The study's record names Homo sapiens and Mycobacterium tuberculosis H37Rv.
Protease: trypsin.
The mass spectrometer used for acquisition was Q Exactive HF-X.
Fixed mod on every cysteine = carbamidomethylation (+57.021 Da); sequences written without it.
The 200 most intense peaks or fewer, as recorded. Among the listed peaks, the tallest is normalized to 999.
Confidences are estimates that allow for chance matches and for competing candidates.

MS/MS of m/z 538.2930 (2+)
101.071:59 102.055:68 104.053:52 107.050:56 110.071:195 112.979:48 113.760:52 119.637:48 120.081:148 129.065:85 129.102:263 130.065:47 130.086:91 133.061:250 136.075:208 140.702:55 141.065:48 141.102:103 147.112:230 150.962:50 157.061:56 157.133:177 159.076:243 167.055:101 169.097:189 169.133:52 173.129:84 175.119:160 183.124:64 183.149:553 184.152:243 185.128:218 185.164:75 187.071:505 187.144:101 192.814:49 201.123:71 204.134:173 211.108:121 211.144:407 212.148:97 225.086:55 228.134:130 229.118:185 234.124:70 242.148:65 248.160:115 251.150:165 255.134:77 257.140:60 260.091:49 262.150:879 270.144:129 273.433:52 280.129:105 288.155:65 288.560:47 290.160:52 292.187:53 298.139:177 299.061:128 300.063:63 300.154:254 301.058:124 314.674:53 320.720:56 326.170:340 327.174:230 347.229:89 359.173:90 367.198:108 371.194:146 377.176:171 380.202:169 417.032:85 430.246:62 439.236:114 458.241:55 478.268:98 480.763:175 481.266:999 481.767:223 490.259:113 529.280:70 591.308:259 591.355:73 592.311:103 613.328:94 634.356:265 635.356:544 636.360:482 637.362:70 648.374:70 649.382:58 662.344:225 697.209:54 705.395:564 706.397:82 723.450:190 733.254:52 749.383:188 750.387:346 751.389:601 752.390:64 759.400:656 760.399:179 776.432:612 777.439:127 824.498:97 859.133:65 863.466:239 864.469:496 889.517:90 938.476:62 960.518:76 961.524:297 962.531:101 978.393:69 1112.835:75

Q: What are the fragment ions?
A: 147.112 y1 +K, 248.160 y2 +T, 347.229 y3 +V, 478.268 y4 +M, 591.355 y5 +L, 648.374 y6 +G, 705.395 y7 +G, 776.432 y8 +A, 889.517 y9 +L, 187.071 b2 +DA, 300.154 b3 +L, 371.194 b4 +A, 129.102 y1-H2O, 130.086 y1-NH3, 759.400 y8-NH3, 380.202 y8-NH3^2, 159.076 a2, 228.134 internal GGL, 242.148 internal LAG, 359.173 internal GGLM, 104.053 imm. M, 649.382 y6+i, 706.397 y7+i, 760.399 y8-NH3+i, 777.439 y8+i

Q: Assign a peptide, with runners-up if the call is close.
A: DALAGGLMVTK
How sure: 99%

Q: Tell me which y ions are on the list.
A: y1, y2, y3, y4, y5, y6, y7, y8 and y9.

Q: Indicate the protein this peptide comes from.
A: Transcriptional regulator MraZ (mraZ, P9WJN9, Mycobacterium tuberculosis), residues 24 to 34.

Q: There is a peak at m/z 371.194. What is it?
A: The peak at m/z 371.194 belongs to b4, i.e. the first 4 residues (DALA), charge 1+.